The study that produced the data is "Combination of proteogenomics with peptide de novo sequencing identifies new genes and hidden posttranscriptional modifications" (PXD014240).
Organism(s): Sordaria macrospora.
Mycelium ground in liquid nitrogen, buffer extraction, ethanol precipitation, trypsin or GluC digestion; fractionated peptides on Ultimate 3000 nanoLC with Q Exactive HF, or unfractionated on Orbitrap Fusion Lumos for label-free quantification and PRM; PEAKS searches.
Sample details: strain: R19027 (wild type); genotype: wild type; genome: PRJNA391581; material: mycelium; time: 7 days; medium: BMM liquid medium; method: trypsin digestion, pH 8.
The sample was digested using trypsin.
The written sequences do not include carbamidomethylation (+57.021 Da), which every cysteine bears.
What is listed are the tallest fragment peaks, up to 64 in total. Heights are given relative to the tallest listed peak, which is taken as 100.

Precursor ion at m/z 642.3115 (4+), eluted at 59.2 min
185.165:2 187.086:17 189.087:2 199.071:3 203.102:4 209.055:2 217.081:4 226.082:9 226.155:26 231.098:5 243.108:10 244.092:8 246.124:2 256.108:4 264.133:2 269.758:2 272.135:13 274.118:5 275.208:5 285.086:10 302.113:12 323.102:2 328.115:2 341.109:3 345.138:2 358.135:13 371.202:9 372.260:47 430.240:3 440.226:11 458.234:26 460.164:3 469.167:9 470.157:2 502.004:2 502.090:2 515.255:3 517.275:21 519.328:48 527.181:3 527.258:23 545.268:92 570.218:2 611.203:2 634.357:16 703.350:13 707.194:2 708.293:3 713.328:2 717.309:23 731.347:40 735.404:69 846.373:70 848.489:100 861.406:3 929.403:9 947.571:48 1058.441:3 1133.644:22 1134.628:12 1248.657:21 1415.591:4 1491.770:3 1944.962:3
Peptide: RDVSSWDTENQDWVITDFPKK
Certainty: firm, 99%
Not ruled out: none close
PTMs: none
Molecular formula: C114H168N30O38
Error: +1.3 ppm
Matched intensity: 85%
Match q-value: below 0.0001
Order not shown by the fragments: R1-D2, T8-Q11, W13-V14
Annotation:
189.09  internal DT-CO
199.07  internal DT-H2O
203.10  internal TE-CO
217.08  internal DT
226.08  internal EN-H2O
226.16  internal PK
231.10  internal TE
243.11  internal NQ
244.09  internal EN
246.12  internal SW-CO
256.11  internal SW-H2O
264.13  b5-H2O^2
272.14  b2
274.12  internal SW
275.21  y2
302.11  internal WD
345.14  internal TEN
358.14  internal NQD
371.20  b3
372.26  y3
430.24  a4
440.23  b4-H2O
458.23  b4
517.28  a5
519.33  y4
527.26  b5-H2O
545.27  b5
634.36  y5
703.35  a6
708.29  b12-H2O^2
717.31  b12^2
731.35  b6
735.40  y6
846.37  b7
848.49  y7
929.40  b8-H2O
1133.64  y9
1248.66  y10
1415.59  b12-H2O